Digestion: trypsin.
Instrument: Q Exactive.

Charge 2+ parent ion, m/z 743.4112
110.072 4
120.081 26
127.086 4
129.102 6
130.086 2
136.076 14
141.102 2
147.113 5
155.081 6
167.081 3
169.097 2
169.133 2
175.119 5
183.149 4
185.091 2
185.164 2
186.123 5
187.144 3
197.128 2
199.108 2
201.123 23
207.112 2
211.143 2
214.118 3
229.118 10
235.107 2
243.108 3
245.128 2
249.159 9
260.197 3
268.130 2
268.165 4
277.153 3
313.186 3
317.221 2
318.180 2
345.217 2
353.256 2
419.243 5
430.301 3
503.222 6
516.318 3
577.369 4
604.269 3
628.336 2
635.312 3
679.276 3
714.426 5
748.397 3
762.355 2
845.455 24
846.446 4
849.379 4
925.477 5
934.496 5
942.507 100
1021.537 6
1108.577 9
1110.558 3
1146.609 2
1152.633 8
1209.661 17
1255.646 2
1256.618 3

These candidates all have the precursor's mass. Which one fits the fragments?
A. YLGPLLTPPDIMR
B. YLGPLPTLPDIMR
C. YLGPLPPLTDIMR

Final answer: C, YLGPLPPLTDIMR. Ion matches (b and y): 6 for A, 7 for B and 9 for C.

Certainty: 0.99
Annotated peaks: 175.119 [y1], 419.243 [y3], 635.312 [y5], 748.397 [y6], 845.455 [y7], 942.507 [y8], 1152.633 [y10], 1209.661 [y11], 277.153 [b2], 925.477 [y8-NH3], 249.159 [a2], 127.086 [internal-GP-CO], 155.081 [internal-GP], 183.149 [internal-PL-CO], 211.143 [internal-PL], 268.165 [internal-LGP], 136.076 [Imm-Y]
Probably mixed in: DLFSSGYHFGLIK, 2+, precursor 742.38. Ions: 147.113 [y1], 229.118 [b2], 260.197 [y2], 430.301 [y4], 577.369 [y5], 714.426 [y6], 1021.537 [y9], 1108.577 [y10], 1255.646 [y11]